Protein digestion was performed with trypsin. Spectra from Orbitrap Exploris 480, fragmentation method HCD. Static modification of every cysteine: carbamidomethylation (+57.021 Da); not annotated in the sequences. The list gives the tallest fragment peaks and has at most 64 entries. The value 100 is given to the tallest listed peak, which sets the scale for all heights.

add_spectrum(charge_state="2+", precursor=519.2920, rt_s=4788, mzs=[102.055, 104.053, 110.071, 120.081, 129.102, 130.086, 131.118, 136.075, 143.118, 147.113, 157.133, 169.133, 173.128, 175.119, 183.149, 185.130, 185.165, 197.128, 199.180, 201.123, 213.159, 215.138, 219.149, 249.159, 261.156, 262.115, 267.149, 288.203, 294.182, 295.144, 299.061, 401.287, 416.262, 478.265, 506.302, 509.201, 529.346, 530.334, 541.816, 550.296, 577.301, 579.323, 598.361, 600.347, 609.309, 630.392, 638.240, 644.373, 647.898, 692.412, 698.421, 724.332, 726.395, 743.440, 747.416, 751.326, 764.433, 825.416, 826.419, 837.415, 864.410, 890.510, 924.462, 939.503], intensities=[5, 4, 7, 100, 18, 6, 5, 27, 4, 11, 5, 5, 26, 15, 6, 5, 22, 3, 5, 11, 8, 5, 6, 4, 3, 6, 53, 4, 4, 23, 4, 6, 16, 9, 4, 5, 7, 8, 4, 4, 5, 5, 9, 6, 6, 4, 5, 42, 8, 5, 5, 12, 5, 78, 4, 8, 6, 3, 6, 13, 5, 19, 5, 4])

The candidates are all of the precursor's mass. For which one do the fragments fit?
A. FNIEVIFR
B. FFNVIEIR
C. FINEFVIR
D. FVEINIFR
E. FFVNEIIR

Pick E, FFVNEIIR. Matching the b and y ions to the spectrum gives 3 for A, 6 for B, 4 for C, 2 for D and 8 for E.

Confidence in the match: 99%
Annotated peaks: 102.055 (immonium E); 120.081 (immonium F); 175.119 (y1); 267.149 (a2); 288.203 (y2); 295.144 (b2); 401.287 (y3); 530.334 (y4); 644.373 (y5); 743.440 (y6); 890.510 (y7)